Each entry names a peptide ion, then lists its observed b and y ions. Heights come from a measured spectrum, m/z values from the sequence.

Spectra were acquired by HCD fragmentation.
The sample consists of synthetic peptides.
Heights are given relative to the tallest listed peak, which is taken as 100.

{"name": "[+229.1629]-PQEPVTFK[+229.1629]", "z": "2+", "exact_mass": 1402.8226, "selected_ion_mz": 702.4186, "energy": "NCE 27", "MZ": [327.223, 376.276, 455.282, 523.344, 584.324, 624.392, 723.460, 780.445, 820.513, 881.493, 949.556, 1028.561, 1077.614], "RelativeIntensity": [2, 36, 30, 12, 100, 21, 3, 7, 47, 3, 5, 4, 2], "ann": ["b1+", "y1+", "b2+", "y2+", "b3+", "y3+", "y4+", "b5+", "y5+", "b6+", "y6+", "b7+", "y7+"]}

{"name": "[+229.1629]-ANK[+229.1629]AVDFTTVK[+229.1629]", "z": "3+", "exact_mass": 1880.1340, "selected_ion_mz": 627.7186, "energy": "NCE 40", "MZ": [301.207, 376.276, 386.758, 415.250, 422.276, 471.810, 475.344, 529.324, 576.392, 602.858, 653.382, 677.440, 703.906, 733.953, 753.440, 772.508, 790.974, 824.508, 843.545, 939.535, 942.614, 1038.603, 1057.641, 1109.640, 1204.709, 1305.757, 1406.804], "RelativeIntensity": [12, 52, 16, 9, 29, 16, 20, 100, 23, 15, 13, 17, 9, 3, 2, 4, 6, 30, 5, 17, 3, 8, 14, 8, 4, 2, 1], "ann": ["b1+", "y1+", "b3++", "b2+", "b4++", "b5++", "y2+", "b6++", "y3+", "b7++", "b8++", "y4+", "b9++", "y9++", "b10++", "b3+", "y10++", "y5+", "b4+", "y6+", "b5+", "y7+", "b6+", "y8+", "b7+", "b8+", "b9+"]}

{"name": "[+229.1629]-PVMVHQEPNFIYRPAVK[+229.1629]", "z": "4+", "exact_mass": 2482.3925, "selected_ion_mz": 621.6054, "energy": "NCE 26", "MZ": [322.221, 376.276, 397.233, 400.271, 426.291, 461.263, 475.344, 478.620, 481.803, 525.784, 538.345, 546.381, 557.332, 610.007, 611.879, 614.329, 631.332, 643.434, 656.400, 668.901, 704.866, 717.427, 781.948, 793.459, 845.978, 914.507, 921.518, 962.598, 1050.560, 1433.847], "RelativeIntensity": [2, 13, 20, 2, 9, 28, 3, 3, 5, 25, 5, 1, 32, 7, 7, 3, 3, 15, 54, 8, 2, 100, 30, 17, 28, 6, 2, 1, 3, 1], "ann": ["y4++", "y1+", "b5++", "y5++", "b2+", "b6++", "y2+", "y10+++", "y6++", "b7++", "y7++", "y3+", "b3+", "y13+++", "y8++", "b13+++", "b9++", "y4+", "b4+", "y9++", "b10++", "y10++", "y11++", "b5+", "y12++", "y13++", "b6+", "y6+", "b7+", "y10+"]}

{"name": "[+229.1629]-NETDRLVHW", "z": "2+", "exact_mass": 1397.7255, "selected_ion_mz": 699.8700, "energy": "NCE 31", "MZ": [205.097, 342.156, 423.219, 473.256, 529.296, 597.825, 689.330, 710.410, 825.437, 845.431, 926.484, 1055.527, 1057.584], "RelativeIntensity": [5, 23, 6, 7, 12, 100, 19, 20, 4, 4, 12, 13, 14], "ann": ["y1+", "y2+", "b5++", "b2+", "b7++", "b8++", "b4+", "y5+", "y6+", "b5+", "y7+", "y8+", "b7+"]}

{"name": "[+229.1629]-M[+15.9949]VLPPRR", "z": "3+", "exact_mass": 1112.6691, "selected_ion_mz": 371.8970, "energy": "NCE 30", "MZ": [175.119, 214.640, 263.166, 319.708, 331.220, 369.243, 377.206, 428.273, 470.286, 476.274, 589.358, 638.410, 737.478], "RelativeIntensity": [100, 7, 97, 12, 7, 28, 55, 72, 2, 88, 16, 9, 5], "ann": ["y1+", "y3++", "y4++", "y5++", "y2+", "y6++", "b1+", "y3+", "b6++", "b2+", "b3+", "y5+", "y6+"]}

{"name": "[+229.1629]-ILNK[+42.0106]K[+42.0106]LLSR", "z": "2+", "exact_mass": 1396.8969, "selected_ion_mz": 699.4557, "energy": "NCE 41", "MZ": [175.119, 262.151, 343.254, 370.747, 375.235, 456.338, 488.319, 570.381, 658.425, 740.487, 828.530, 910.592, 942.573, 1023.676, 1055.657], "RelativeIntensity": [100, 25, 99, 6, 17, 27, 20, 26, 13, 38, 8, 38, 17, 8, 27], "ann": ["y1+", "y2+", "b1+", "b4++", "y3+", "b2+", "y4+", "b3+", "y5+", "b4+", "y6+", "b5+", "y7+", "b6+", "y8+"]}